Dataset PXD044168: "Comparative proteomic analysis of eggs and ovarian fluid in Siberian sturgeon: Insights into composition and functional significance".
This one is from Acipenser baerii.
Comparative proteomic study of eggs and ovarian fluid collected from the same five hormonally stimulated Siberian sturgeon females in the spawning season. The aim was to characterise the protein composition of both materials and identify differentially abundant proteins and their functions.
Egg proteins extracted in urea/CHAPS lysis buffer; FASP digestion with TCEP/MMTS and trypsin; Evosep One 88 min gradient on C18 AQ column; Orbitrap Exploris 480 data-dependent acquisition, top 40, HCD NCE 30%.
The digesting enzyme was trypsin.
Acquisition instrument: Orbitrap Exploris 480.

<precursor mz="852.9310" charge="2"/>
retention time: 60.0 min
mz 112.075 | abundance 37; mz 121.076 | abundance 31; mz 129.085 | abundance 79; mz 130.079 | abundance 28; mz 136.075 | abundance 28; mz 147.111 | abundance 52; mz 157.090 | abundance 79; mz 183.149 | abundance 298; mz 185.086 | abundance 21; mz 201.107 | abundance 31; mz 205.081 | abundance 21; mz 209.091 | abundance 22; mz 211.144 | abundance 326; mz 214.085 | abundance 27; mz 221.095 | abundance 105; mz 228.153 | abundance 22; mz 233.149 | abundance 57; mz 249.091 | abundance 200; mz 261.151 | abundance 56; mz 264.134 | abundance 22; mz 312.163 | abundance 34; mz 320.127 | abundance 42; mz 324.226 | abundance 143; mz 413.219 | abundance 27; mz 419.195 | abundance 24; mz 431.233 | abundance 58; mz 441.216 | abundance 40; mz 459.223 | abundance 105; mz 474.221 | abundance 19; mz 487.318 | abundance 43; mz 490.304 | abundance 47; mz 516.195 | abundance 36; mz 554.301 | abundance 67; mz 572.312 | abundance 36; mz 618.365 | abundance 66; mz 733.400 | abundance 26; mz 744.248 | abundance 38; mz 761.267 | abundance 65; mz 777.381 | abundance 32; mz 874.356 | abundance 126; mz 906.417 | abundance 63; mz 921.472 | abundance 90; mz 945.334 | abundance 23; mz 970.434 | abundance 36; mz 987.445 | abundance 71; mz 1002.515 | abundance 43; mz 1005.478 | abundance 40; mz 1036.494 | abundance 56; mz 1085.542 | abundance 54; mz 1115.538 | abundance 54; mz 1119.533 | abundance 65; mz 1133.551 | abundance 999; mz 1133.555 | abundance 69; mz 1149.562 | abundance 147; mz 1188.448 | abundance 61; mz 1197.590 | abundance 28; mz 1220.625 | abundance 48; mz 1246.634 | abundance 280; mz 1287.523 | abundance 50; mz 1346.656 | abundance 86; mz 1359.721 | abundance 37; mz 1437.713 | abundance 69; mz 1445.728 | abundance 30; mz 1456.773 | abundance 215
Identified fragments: y1 +K = 147.111; y5 = 618.365; y8 +STD = 921.472; y9 +D = 1036.494; y10 +P = 1133.551; y11 +L = 1246.634; y12 +I = 1359.721; y13 +P = 1456.773; b2 +M(ox)T = 249.091; b4 +PI = 459.223; b5 +L = 572.312; y10-H2O = 1115.538; b4-H2O = 441.216; b5-H2O = 554.301; a2 = 221.095; a4 = 431.233; int(PI-CO) = 183.149; int(PI) = 211.144; int(PIL) = 324.226; int(PDSTD) = 516.195
Possible peptides:
1. M(ox)TPILPDSTDMNILK | very strong
Modified residues: oxidation on M1; Mass error: +0.0 ppm; Source protein: Vitellogenin (EOD39_12989, A0A662YPP2); Position in protein: 924-938; Measured neutral mass: 1703.847 Da